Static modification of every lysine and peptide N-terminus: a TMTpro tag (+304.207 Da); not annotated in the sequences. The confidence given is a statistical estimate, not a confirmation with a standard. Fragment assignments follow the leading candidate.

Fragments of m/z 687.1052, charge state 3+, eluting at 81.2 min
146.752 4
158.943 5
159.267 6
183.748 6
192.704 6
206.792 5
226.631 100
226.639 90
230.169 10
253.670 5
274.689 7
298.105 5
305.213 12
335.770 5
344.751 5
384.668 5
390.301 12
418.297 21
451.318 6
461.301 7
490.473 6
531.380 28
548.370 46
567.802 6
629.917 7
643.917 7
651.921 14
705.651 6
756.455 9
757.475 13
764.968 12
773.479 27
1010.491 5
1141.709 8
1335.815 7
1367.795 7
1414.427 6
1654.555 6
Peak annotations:
- 451.318: y1 +K
- 548.370: y2 +P
- 274.689: y2++
- 773.479: y4 +PQ
- 651.921: y6++ +PK
- 764.968: y8++ +PE
- 418.297: b1 +L
- 531.380: b2 +L
- 757.475: b4 +PE
- 643.917: b6++ +PK
- 756.455: y4-NH3
- 390.301: a1
- 305.213: whole tag
Rank 1: LLPEPKPQPK, very high, 99%
PTMs: only the fixed ones
Formula: C78[13C]21H166N16[15N]6O23
Intensity explained: 40%
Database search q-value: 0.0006
From protein: Titin (Ttn, A2ASS6)
Residues: 12726-12735
Taxon: Mus musculus
Precursor neutral mass: 2058.294 Da

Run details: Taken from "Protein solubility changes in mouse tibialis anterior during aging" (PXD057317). Sample organism: Mus musculus. Conditions of this sample: material: tibialis anterior muscle; fraction: 30. Digestion protease: trypsin. Instrument: Orbitrap Exploris 480 (fragmentation by HCD).